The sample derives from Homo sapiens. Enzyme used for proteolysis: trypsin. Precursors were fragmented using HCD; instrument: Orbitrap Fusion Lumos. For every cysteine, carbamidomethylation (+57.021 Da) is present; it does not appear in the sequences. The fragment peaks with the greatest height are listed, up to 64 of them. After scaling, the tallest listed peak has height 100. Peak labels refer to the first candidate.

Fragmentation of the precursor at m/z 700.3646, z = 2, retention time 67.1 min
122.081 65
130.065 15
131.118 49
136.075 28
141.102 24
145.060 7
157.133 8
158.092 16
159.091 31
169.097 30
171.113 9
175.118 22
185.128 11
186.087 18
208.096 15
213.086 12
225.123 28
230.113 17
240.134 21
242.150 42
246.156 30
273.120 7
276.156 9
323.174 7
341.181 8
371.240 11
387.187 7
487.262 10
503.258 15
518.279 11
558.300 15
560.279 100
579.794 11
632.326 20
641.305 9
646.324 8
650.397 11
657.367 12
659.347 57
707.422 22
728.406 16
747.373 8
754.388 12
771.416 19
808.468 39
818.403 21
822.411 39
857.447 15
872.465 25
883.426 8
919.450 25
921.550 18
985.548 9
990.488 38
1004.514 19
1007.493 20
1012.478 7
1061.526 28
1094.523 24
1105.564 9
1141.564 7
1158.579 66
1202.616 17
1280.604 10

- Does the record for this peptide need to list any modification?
  None to report.

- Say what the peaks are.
  276.156 (y2), 518.279 (y4), 632.326 (y5), 818.403 (y6), 919.450 (y7), 990.488 (y8), 1061.526 (y9), 1158.579 (y10), 579.794 (y10^2+), 242.150 (b2), 387.187 (y3-H2O), 225.123 (b2-NH3), 240.134 (int PAA), 341.181 (int PAAT), 641.305 (int PAATWN), 159.091 (imm(W))

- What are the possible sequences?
  LQPAATWNLEEK - 99%

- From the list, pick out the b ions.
  b2.

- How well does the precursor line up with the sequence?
  Theoretical m/z 700.3644; mass error +0.2 ppm.

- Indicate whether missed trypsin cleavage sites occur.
  No.

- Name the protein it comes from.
  F-BAR domain only protein 1 (FCHO1, O14526), residues 803 to 814.